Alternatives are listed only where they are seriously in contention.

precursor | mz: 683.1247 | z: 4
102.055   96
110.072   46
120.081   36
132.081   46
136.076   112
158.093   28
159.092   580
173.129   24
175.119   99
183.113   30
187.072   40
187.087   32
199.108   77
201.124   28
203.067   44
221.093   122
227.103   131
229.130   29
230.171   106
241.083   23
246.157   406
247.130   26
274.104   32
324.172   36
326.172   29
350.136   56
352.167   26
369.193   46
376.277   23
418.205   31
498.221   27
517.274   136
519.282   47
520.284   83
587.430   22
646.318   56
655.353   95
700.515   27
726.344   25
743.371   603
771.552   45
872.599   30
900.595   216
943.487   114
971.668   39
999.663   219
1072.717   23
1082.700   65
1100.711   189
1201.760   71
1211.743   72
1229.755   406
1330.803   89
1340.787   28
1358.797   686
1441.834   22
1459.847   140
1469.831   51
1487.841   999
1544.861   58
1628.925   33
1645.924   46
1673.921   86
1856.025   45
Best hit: [+229.1629]-K[+229.1629]LAEVTEEEWLSIPEVGDAR - 0.99
Elemental formula: C116[13C]8H199N27[15N]2O39
Calculated mass: 2728.4689 Da
Share of listed intensity explained: 86%
Bond coverage: 17 of 19
Organism: Homo sapiens
Neutral mass: 2728.470 Da
Annotation:
ion	m/z
y1+	175.119
y2+	246.157
y4+	418.205
y5+	517.274
y6+	646.318
y7+	743.371
y9+	943.487
b1+	587.430
b2+	700.515
b3+	771.552
b4+	900.595
b5+	999.663
b6+	1100.711
b7+	1229.755
b8+	1358.797
b9+	1487.841
b10+	1673.921
y1-NH3+	158.093
y2-NH3+	229.130
y7-NH3+	726.344
b6-H2O+	1082.700
b7-H2O+	1211.743
b8-H2O+	1340.787
b9-H2O+	1469.831
b12-H2O+	1856.025
a4+	872.599
a5+	971.668
a6+	1072.717
a7+	1201.760
a8+	1330.803
a9+	1459.847
a10+	1645.924
internal VT-CO	173.129
internal VT-H2O	183.113
internal DA	187.072
internal PE-CO	199.108
internal VT	201.124
internal PE	227.103
internal PEV	326.172
internal PEVGD	498.221
E immonium	102.055
W immonium	159.092
tag ion	230.171

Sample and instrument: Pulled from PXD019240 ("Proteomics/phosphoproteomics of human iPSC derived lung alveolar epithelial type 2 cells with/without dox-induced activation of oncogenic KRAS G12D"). The sample material stems from Homo sapiens. Sample details: strain: iPSC line with NKX2-1 GFP and SFTPC tdTomato reporters; material: iPSC-derived alveolar epithelial type 2 cells; genotype: doxycycline-inducible KRAS G12D in AAVS1; extract: whole proteome; tmt mix: doxycycline vs vehicle. Digestion enzyme: trypsin. Recorded on Q Exactive HF-X. Multiply charged fragments may be listed at their singly charged m/z, since the data were charge-deconvoluted.